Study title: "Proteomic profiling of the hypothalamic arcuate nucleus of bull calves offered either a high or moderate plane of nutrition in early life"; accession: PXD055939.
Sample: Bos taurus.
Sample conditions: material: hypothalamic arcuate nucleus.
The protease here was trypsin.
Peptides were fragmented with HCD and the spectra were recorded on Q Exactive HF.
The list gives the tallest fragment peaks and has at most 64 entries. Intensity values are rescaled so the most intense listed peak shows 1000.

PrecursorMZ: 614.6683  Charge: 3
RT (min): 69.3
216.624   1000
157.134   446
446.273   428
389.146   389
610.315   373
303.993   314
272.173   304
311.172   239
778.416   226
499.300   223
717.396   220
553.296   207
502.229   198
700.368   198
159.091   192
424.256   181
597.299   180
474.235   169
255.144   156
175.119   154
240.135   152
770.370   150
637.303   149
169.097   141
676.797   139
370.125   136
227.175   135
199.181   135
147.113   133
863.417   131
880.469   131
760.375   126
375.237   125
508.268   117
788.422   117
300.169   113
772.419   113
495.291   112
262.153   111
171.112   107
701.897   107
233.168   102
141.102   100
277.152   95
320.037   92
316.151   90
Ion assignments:
175.119	y1
262.153	y2
375.237	y3
446.273	y4
717.396	y6
880.469	y7
553.296	y10²⁺
424.256	b5
495.291	b6
700.368	y6-NH3
157.134	a2
240.135	int. PAA
311.172	int. PAAA
Shortlist:
#1 ALPAAAIEGPAYNR[Deamidated]ALSR [firm, 99%]
PTMs: citrullination on R14
Formula: C81H132N24O25
Theoretical neutral mass: 1840.9795 Da
Bond coverage: 9 of 17
Species: Bos taurus
Precursor neutral mass: 1840.983 Da